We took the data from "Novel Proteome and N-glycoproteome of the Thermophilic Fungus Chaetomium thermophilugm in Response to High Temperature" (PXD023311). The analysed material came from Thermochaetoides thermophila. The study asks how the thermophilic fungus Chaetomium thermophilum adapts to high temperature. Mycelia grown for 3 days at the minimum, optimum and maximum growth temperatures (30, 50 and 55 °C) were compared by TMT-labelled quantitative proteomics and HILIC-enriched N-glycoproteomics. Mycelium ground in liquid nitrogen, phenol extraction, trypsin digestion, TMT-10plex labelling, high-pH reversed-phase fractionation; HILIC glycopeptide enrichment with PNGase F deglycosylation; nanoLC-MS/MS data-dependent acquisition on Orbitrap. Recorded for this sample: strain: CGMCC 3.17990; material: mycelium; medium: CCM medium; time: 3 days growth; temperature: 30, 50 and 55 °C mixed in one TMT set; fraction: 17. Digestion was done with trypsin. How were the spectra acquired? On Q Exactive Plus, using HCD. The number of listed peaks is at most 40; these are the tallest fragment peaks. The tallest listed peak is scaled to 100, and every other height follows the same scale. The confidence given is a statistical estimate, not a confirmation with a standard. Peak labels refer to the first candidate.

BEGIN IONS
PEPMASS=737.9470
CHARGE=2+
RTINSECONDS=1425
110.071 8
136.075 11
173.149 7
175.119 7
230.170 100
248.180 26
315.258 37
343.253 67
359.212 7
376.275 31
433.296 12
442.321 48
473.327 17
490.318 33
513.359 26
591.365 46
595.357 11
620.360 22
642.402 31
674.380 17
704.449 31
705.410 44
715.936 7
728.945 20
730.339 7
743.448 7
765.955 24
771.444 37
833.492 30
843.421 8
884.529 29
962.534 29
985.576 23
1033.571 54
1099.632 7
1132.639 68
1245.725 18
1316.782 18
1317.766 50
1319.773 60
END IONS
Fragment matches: 376.275: y1+ +K(tmt), 433.296: y2+ +G, 490.318: y3+ +G, 591.365: y4+ +T, 704.449: y5+ +L, 833.492: y6+ +E, 962.534: y7+ +E, 1033.571: y8+ +A, 1132.639: y9+ +V, 343.253: b1+ +(tmt)-I, 442.321: b2+ +V, 513.359: b3+ +A, 642.402: b4+ +E, 771.444: b5+ +E, 884.529: b6+ +L, 985.576: b7+ +T, 315.258: a1+, 743.448: a5+, 728.945: precursor-H2O++, 230.170: whole tag
Best hit: (tmt)-IVAEELTGGK(tmt), 0.99
Modified residues: a TMT 6/10/11-plex tag on the N-terminus and a TMT 6/10/11-plex tag on K10
Elemental formula: C60[13C]8H117N13[15N]2O20
Calculated mass: 1473.8808 Da
Error: -0.9 ppm
Backbone bonds with an ion: 9 of 9
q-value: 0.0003
From protein: Uncharacterized protein (CTHT_0055110, G0SBX2)
Measured neutral mass: 1473.879 Da
Order not shown by the fragments: none